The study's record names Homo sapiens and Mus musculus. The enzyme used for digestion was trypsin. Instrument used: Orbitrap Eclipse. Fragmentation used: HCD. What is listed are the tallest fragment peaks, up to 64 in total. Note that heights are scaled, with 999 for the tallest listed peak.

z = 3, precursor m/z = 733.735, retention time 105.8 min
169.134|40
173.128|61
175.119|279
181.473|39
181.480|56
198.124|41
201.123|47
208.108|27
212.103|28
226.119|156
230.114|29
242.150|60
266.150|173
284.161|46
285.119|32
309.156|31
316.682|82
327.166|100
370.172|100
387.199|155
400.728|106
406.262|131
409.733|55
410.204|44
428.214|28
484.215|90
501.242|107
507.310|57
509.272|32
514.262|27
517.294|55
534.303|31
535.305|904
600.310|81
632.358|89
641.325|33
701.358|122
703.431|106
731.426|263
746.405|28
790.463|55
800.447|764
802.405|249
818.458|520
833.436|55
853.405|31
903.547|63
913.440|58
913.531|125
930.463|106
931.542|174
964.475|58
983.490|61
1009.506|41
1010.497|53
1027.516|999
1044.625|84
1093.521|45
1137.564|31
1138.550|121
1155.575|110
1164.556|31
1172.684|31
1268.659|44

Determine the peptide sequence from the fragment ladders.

The precursor at m/z 733.735, charge 3+, has a neutral mass of 2198.183 Da.

From the C-terminus, the y series, with water plus one proton (19.018) as its origin:
y1 175.119: +156.101 = R
y3 387.199: +212.080 = tentatively D + P, order unknown
y4 501.242: +114.043 = N
y5 600.310: +99.068 = V
y6 701.358: +101.048 = T
y7 802.405: +101.047 = T
y8 930.463: +128.058 = Q
y9 1027.516: +97.053 = P
y10 1155.575: +128.059 = Q
y11 1268.659: +113.084 = L/I
End of the y ladder to MH+: 930.53 = residues left unassigned

From the N-terminus, the b series, with one proton (1.007) as its origin:
b1 406.262: +405.255 = T with the terminal +304.21
b2 535.305: +129.043 = E
b3 632.358: +97.053 = P
b4 731.426: +99.068 = V
b5 818.458: +87.032 = S
b6 931.542: +113.084 = L/I
b7 1044.625: +113.083 = L/I
b8 1172.684: +128.059 = Q

These steps get as far as [TMTpro]-TEPVSLLQPQTTVN{212.080}R, leaving the gaps open. Mass does not tell L from I, so L stands for either.

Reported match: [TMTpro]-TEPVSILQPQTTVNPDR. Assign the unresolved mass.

212.080 = PD (calculated 212.080)
Total: 2198.187 Da calculated, 2198.183 Da from the precursor.

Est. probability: 99%
Peak identities:
| m/z | ion |
|---|---|
| 175.12 | y1 +R |
| 387.20 | y3 +PD |
| 501.24 | y4 +N |
| 600.31 | y5 +V |
| 701.36 | y6 +T |
| 802.41 | y7 +T |
| 930.46 | y8 +Q |
| 1027.52 | y9 +P |
| 514.26 | y9++ |
| 1155.58 | y10 +Q |
| 1268.66 | y11 +L |
| 406.26 | b1 +[TMTpro]-T |
| 535.31 | b2 +E |
| 632.36 | b3 +P |
| 731.43 | b4 +V |
| 818.46 | b5 +S |
| 931.54 | b6 +I |
| 1044.63 | b7 +L |
| 1172.68 | b8 +Q |
| 370.17 | y3-NH3 |
| 484.22 | y4-NH3 |
| 913.44 | y8-NH3 |
| 1009.51 | y9-H2O |
| 1010.50 | y9-NH3 |
| 1137.56 | y10-H2O |
| 1138.55 | y10-NH3 |
| 517.29 | b2-H2O |
| 800.45 | b5-H2O |
| 913.53 | b6-H2O |
| 507.31 | a2 |
| 703.43 | a4 |
| 790.46 | a5 |
| 903.55 | a6 |
| 173.13 | int(SI-CO) |
| 198.12 | int(QP-CO) |
| 201.12 | int(SI) |
| 212.10 | int(NP) |
| 226.12 | int(QP) |
| 230.11 | int(QT) |
| 242.15 | int(LQ) |
| 266.15 | int(PVS-H2O) |
| 284.16 | int(PVS) |
| 309.16 | int(PQT-H2O) |
| 327.17 | int(PQT) |
| 428.21 | int(PQTT) |
| 641.33 | int(PQTTVN) |